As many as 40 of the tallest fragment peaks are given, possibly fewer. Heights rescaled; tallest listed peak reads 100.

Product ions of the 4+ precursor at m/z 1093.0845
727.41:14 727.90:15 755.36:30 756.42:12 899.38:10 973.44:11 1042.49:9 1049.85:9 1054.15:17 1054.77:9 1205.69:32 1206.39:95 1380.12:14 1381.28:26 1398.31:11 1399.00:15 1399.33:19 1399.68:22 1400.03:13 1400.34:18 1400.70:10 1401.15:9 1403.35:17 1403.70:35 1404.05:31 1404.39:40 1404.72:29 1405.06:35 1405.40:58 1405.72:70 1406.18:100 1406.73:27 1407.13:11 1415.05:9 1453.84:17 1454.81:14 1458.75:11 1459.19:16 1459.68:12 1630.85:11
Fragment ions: 899.38 [y4], 1453.84 [y9], 1399.68 [y18²⁺], 1054.77 [y21³⁺ +YSL], 1205.69 [y25³⁺], 755.36 [b4], 1042.49 [b15²⁺], 1459.19 [b20²⁺], 1054.15 [b22³⁺ +NE], 727.41 [y9²⁺ or a4], 756.42 [b4+i], 1454.81 [y9+i]
Best match: (tmtpro)-AYTDLSRPYSLFSYNTQGK(tmtpro)DNELVVYK(tmtpro)ER (fairly high)
PTMs: a TMTpro tag on the N-terminus, a TMTpro tag on K19 and a TMTpro tag on K27 | Theoretical neutral mass: 4368.3212 Da | Mass error: -2.8 ppm | Bond coverage: 7 of 28 | Source protein: Pentraxin family member (APCS, F7H1V9) | Residues: 58-86

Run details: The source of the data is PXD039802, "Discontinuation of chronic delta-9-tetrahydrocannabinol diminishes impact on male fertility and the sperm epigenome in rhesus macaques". Source organism: Macaca mulatta. Adult male rhesus macaques consumed daily THC edibles with stepwise dose increases, then stopped THC; each animal served as its own control. Seminal fluid was sampled before THC, at moderate and heavy THC doses, and after discontinuation, and compared by TMT quantitative proteomics. Sample details: run type: fraction series; material: seminal fluid; mixed conditions: pre-THC, moderate THC, heavy THC and post-discontinuation samples plus pooled reference. Proteolysis was carried out with trypsin. Note that the instrument was Orbitrap Fusion. Low-resolution MS/MS; allow 0.5 m/z on fragment masses.